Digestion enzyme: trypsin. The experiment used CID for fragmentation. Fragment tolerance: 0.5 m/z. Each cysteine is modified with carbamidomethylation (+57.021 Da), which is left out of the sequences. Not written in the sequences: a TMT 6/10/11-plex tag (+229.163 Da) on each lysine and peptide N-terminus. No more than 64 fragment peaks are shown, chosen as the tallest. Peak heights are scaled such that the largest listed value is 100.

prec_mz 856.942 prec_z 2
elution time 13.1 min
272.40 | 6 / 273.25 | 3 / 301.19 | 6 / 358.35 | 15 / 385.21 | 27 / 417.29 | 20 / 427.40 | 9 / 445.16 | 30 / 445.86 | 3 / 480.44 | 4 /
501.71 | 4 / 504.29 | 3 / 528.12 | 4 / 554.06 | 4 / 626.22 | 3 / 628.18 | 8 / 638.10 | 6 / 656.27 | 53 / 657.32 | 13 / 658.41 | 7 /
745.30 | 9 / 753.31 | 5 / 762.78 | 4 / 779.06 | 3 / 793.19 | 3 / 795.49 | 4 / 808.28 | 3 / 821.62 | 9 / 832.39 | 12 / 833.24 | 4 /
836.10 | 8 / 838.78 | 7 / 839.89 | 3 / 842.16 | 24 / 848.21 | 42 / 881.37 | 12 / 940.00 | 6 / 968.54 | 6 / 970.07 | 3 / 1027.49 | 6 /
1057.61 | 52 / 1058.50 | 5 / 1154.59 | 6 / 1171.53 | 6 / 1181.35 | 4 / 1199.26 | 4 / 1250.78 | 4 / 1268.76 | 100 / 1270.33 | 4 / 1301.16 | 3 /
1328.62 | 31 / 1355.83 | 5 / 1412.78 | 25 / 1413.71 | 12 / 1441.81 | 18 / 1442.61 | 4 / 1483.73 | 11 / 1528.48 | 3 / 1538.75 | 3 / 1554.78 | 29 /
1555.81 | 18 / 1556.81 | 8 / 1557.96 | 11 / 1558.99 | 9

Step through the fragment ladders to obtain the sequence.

The 2+ precursor ion, m/z 856.942, has neutral mass 1711.869 Da.

y ions, from the C-terminus, starting at water plus a proton (19.018):
y2 272.40: +253.38 = a gap consistent with P + R
y3 385.21: +112.81 = L/I
y 745.30: +360.09 = a gap of unknown composition
y 832.39: +87.09 = S
y 1057.61: +225.22 = a gap consistent with P + Q
y 1268.76: +211.15 = a gap consistent with N + P
y 1355.83: +87.07 = S
y 1412.78: +56.95 = G
What remains between the final y ion and the whole peptide (MH+)? 300.10 = A with the terminal +229.16

We read the b series from the N-terminus, starting from a proton (1.007):
b1 301.19: +300.18 = A with the terminal +229.16
b2 358.35: +57.16 = G
b3 445.16: +86.81 = S
b5 656.27: +211.11 = a gap consistent with N + P
b6 753.31: +97.04 = P
b7 881.37: +128.06 = Q
b8 968.54: +87.17 = S
b 1328.62: +360.08 = a gap of unknown composition
b 1441.81: +113.19 = L/I
b 1538.75: +96.94 = P
The last b ion falls 156.12 short of MH+ minus water, which corresponds to R

Sequence with mass gaps: AGS[211.11]PQS[360.08]LPR. Mass does not tell L from I, so L stands for either.

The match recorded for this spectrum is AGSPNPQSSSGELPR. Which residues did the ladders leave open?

PN accounts for the 211.11 gap (calc. 211.096).
SSGE accounts for the 360.08 gap (calc. 360.128).
Calculated mass 1711.869 Da; observed 1711.869 Da.

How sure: 99%
Annotated peaks: 272.40 is y2 | 301.19 is b1 | 358.35 is b2 | 385.21 is y3 | 417.29 is a3 | 427.40 is b3-H2O | 445.16 is b3 | 656.27 is b5 | 657.32 is b5+i | 745.30 is y7 | 753.31 is b6 | 832.39 is y8 | 833.24 is y8+i | 848.21 is p-H2O^2 | 881.37 is b7 | 968.54 is b8 | 1027.49 is a9 | 1057.61 is y10 | 1058.50 is y10+i | 1154.59 is y11-NH3 | 1268.76 is y12 | 1328.62 is b12 | 1355.83 is y13 | 1412.78 is y14 | 1413.71 is y14+i | 1441.81 is b13 | 1442.61 is b13+i | 1538.75 is b14